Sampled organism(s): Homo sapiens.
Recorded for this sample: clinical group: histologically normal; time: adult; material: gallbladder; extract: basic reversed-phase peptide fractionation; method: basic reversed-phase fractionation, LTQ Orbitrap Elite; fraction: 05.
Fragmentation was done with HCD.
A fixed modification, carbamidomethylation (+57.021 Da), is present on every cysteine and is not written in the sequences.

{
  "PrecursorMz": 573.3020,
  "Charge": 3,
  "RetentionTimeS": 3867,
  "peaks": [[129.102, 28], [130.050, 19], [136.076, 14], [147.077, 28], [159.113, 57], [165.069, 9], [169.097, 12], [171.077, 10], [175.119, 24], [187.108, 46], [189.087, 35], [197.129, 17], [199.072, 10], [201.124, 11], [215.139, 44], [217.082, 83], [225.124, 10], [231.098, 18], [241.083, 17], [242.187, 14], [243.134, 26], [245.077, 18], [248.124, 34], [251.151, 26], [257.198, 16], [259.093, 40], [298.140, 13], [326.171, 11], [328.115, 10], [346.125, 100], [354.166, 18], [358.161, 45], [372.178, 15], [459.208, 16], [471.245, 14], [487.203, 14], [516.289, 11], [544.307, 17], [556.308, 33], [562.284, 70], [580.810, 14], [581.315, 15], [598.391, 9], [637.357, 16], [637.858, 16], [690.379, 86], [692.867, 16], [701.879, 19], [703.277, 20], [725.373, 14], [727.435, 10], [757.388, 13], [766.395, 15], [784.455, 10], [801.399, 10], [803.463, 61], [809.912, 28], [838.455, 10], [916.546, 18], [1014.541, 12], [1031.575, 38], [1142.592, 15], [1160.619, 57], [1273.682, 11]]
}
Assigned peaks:
y1 147.08
y2 248.12
y5 562.28
y6 690.38
y7 803.46
y8 916.55
y9 1031.58
y9++ 516.29
y10 1160.62
y10++ 580.81
y11++ 637.36
y12++ 701.88
y13++ 766.40
y14++ 809.91
b2 187.11
y1-NH3 130.05
y2-NH3 231.10
y9-NH3 1014.54
y12-H2O++ 692.87
y13-H2O++ 757.39
y14-NH3++ 801.40
b2-H2O 169.10
b3-H2O 298.14
a2 159.11
int. SE-CO 189.09
int. SE-H2O 199.07
int. EI-CO 215.14
int. SE 217.08
int. EI-H2O 225.12
int. EE-H2O 241.08
int. IK 242.19
int. EI 243.13
int. ED 245.08
int. KK 257.20
int. EE 259.09
int. SEE-H2O 328.12
int. SEE 346.13
int. EEI-H2O 354.17
int. IED 358.16
int. EEI 372.18
int. SEEI 459.21
int. IEDI 471.25
int. EIED 487.20
y10++ iso1 581.32
y11++ iso1 637.86
Peptide: VSEEIEDIIKKGETQ
Chance of being right: 0.99
Molecular formula: C73H124N18O29; Explained intensity: 81%; Bond coverage: 12 of 14; Measured neutral mass: 1716.884 Da; Order taken from the database: K11-E13